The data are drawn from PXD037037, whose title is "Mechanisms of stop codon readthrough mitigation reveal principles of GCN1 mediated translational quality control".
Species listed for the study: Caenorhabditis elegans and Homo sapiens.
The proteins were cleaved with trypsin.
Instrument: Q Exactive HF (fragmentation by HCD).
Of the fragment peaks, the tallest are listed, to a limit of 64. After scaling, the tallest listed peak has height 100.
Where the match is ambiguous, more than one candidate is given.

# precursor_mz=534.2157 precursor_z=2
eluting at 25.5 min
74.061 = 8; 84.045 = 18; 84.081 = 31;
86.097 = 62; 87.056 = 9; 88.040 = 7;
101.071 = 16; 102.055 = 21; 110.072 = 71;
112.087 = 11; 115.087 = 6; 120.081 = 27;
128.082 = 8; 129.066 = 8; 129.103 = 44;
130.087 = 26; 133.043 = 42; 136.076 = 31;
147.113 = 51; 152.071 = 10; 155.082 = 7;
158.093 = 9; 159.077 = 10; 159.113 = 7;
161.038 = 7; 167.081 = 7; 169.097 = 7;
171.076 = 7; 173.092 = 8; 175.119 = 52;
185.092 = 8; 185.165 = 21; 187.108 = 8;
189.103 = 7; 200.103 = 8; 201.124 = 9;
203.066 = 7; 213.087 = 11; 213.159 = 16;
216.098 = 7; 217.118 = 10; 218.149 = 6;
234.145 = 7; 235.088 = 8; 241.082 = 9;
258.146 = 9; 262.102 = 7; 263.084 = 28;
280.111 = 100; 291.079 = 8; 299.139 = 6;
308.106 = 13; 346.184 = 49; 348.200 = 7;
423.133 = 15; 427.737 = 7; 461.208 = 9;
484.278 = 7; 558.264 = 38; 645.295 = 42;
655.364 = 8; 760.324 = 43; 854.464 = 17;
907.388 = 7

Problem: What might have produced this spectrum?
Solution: C(cam)FDSPDGNR 0.99

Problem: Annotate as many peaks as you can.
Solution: 87.056 N immonium, 88.040 D immonium, 112.087 R-NH3 immonium, 120.081 F immonium, 133.043 a1, 158.093 y1-NH3, 175.119 y1, 280.111 a2, 308.106 b2, 346.184 y3, 423.133 b3, 461.208 y4, 558.264 y5, 645.295 y6, 760.324 y7, 907.388 y8

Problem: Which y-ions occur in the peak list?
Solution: y1, y3, y4, y5, y6, y7 and y8.

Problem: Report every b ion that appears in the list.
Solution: b2 and b3.

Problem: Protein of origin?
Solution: Integrin beta pat-3 (pat-3, Q27874, Caenorhabditis elegans), residues 630 to 638.